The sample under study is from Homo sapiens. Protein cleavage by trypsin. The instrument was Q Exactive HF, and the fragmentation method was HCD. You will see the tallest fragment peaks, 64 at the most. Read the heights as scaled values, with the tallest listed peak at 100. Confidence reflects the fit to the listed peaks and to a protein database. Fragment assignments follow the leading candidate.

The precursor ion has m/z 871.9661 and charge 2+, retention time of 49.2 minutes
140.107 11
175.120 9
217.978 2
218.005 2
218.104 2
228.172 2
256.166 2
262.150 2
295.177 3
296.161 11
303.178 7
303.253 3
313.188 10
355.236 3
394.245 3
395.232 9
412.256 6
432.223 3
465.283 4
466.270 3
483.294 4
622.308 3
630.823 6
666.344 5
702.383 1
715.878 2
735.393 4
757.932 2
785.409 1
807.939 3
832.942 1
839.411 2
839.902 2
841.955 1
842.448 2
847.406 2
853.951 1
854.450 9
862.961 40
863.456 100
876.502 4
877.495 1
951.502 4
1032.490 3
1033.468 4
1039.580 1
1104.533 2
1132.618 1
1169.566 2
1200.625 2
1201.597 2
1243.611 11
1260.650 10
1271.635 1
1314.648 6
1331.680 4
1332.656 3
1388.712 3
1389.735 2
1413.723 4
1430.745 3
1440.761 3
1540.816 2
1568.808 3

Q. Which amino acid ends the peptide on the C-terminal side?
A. R, that is, arginine.

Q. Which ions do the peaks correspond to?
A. [(175.120, "y1 +R"), (303.178, "y3 +GA"), (432.223, "y4 +E"), (735.393, "y6 +FR"), (1260.650, "y11"), (630.823, "y11^2"), (1331.680, "y12 +A"), (666.344, "y12^2"), (1430.745, "y13 +V"), (715.878, "y13^2"), (807.939, "y14^2 +K[Propionyl]"), (313.188, "b2 +QK[Propionyl]"), (412.256, "b3 +V"), (483.294, "b4 +A"), (1440.761, "b12"), (1568.808, "b14 +GA"), (847.406, "y7-17"), (1032.490, "y9-18"), (1033.468, "y9-17"), (1243.611, "y11-17"), (622.308, "y11-17^2"), (1314.648, "y12-17"), (1413.723, "y13-17"), (295.177, "b2-18"), (296.161, "b2-17"), (394.245, "b3-18"), (395.232, "b3-17"), (465.283, "b4-18"), (466.270, "b4-17"), (1540.816, "a14"), (862.961, "p-18^2"), (863.456, "p-17^2"), (355.236, "internal K[Propionyl]VA")]

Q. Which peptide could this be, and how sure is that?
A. QK[Propionyl]VAPLGEEFREGAR
ID confidence: high, 90%

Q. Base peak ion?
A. m/z 863.456 is labelled p-17^2, which refers to the whole peptide after loss of ammonia.

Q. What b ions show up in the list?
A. b2, b3, b4, b12 and b14.